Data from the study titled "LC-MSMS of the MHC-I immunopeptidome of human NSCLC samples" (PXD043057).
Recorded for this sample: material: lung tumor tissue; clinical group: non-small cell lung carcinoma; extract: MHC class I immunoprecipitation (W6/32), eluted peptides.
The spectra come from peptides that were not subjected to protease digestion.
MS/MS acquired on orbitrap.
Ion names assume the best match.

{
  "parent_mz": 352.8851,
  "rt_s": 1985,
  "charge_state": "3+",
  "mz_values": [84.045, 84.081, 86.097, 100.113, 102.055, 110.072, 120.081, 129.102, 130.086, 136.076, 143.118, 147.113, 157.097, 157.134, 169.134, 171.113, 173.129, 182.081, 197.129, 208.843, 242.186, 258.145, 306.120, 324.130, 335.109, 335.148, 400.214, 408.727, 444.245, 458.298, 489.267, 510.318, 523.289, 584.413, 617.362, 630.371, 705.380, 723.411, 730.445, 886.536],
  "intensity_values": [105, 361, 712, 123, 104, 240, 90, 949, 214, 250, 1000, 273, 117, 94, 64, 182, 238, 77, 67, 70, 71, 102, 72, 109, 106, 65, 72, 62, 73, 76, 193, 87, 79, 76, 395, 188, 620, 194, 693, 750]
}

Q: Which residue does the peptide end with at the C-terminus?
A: K (lysine).

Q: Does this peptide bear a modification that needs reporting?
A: No modifications to list.

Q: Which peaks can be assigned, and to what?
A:
* 84.05 = E-H2O immonium
* 84.08 = K-NH3 immonium
* 86.10 = L/I immonium
* 102.06 = E immonium
* 129.10 = y1-H2O
* 130.09 = y1-NH3
* 143.12 = a2
* 147.11 = y1
* 157.10 = int. VG
* 171.11 = b2
* 242.19 = int. IK
* 258.15 = y2-H2O
* 489.27 = y4
* 617.36 = y5
* 730.45 = y6
* 886.54 = y8

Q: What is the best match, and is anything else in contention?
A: AVGVIKNVEK 99%

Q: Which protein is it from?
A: Elongation factor 1-alpha 2 (EEF1A2, Q05639), residues 434 to 443.

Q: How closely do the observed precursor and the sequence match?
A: The m/z should be 352.8852 in theory, so the error is -0.4 ppm.

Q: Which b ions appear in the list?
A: b2.

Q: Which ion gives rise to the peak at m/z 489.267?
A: m/z 489.267: y4, the last 4 residues (NVEK), charge 1+.